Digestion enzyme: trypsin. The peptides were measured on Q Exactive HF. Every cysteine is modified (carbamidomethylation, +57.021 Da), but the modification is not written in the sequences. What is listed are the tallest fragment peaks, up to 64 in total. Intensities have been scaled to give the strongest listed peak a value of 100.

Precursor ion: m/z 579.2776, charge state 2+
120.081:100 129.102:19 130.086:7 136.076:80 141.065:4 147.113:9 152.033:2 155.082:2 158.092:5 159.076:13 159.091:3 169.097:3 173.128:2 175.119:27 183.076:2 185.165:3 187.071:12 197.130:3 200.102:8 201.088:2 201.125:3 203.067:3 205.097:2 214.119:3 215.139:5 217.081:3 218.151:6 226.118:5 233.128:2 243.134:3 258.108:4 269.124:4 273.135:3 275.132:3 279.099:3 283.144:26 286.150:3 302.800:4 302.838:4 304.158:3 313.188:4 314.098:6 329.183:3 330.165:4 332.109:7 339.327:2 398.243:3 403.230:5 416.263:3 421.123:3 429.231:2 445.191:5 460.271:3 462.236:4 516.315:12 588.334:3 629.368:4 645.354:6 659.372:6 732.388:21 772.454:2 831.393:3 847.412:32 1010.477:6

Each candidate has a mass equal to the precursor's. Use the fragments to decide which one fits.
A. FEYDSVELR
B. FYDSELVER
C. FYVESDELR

Option B, FYDSELVER.

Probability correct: 99%
Peaks accounted for:
ion	m/z
imm(F)	120.081
imm(Y)	136.076
y7	847.412
y1	175.119
a2	283.144
y6	732.388
y4	516.315
int. DSE	332.109
y8	1010.477
y5	645.354
int. DSE-H2O	314.098
y1-NH3	158.092
y3	403.230
int. DSEL	445.191
int. EL-CO	215.139
int. SEL	330.165
int. YD	279.099
int. SE	217.081
y2-H2O	286.150
int. DS	203.067
int. EL	243.134
y2	304.158
int. SELV	429.231
Probable co-eluting peptide: DAAQLAQLEAK (2+, m/z 579.31): y1 147.113, b2 187.071, y2 218.151, b3 258.108, y5 588.334, y6 659.372, y7 772.454